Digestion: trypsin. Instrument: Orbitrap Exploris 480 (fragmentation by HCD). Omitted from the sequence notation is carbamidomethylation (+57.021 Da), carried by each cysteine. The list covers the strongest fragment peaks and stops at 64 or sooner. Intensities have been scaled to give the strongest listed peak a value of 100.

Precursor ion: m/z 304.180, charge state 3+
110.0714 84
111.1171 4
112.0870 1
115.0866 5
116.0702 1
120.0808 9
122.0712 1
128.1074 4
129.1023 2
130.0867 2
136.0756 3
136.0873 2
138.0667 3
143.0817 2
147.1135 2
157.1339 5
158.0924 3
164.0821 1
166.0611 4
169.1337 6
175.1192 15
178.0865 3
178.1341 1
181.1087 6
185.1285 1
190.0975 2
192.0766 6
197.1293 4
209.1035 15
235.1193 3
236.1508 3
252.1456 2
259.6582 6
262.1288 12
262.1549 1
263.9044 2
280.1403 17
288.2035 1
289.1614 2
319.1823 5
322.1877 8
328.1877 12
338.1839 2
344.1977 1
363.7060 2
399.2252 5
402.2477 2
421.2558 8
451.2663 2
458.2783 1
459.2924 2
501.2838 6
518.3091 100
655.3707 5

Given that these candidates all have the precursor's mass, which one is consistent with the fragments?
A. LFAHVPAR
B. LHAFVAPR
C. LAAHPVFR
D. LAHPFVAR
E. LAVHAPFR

Best fit: C

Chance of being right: 0.99
Peak labels: 110.0714 -> imm. H, 112.0870 -> imm. R-NH3, 115.0866 -> internal-AA-CO, 120.0808 -> imm. F, 143.0817 -> internal-AA, 157.1339 -> a(2), 158.0924 -> y(1)-NH3, 169.1337 -> internal-PV-CO, 175.1192 -> y(1), 181.1087 -> internal-AH-CO, 185.1285 -> b(2), 197.1293 -> internal-PV, 209.1035 -> internal-AH, 235.1193 -> internal-HP, 259.6582 -> y(4)(2+), 280.1403 -> internal-AAH, 322.1877 -> y(2), 328.1877 -> y(5)(2+), 344.1977 -> internal-PVF, 363.7060 -> y(6)(2+), 399.2252 -> y(7)(2+), 421.2558 -> y(3), 501.2838 -> y(4)-NH3, 518.3091 -> y(4), 655.3707 -> y(5)